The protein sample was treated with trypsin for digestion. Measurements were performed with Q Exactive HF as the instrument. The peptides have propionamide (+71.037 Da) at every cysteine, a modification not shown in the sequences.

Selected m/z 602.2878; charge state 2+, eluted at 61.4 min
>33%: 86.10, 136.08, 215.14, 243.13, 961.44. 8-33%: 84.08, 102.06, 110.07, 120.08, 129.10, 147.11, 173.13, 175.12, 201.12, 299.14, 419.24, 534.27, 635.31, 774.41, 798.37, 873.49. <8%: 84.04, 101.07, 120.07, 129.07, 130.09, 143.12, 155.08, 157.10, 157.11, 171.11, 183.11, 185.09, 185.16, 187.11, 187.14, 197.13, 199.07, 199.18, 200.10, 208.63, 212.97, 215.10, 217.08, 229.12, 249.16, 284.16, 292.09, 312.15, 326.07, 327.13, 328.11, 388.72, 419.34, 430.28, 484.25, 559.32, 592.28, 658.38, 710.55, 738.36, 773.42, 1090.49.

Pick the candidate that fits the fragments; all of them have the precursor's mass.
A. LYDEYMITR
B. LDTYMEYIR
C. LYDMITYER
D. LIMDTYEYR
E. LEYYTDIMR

E (LEYYTDIMR). b and y ions matched in the spectrum: 2 for A, 3 for B, 2 for C, 2 for D and 8 for E.

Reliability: 99%
Peak labels: 84.04 [E-H2O immonium] | 86.10 [L/I immonium] | 102.06 [E immonium] | 136.08 [Y immonium] | 157.11 [y1-H2O] | 175.12 [y1] | 199.07 [int(TD-H2O)] | 201.12 [int(DI-CO)] | 215.14 [a2] | 217.08 [int(TD)] | 229.12 [int(DI)] | 243.13 [b2] | 299.14 [int(YY-CO)] | 327.13 [int(YY)] | 419.24 [y3] | 534.27 [y4] | 635.31 [y5] | 798.37 [y6] | 961.44 [y7] | 1090.49 [y8]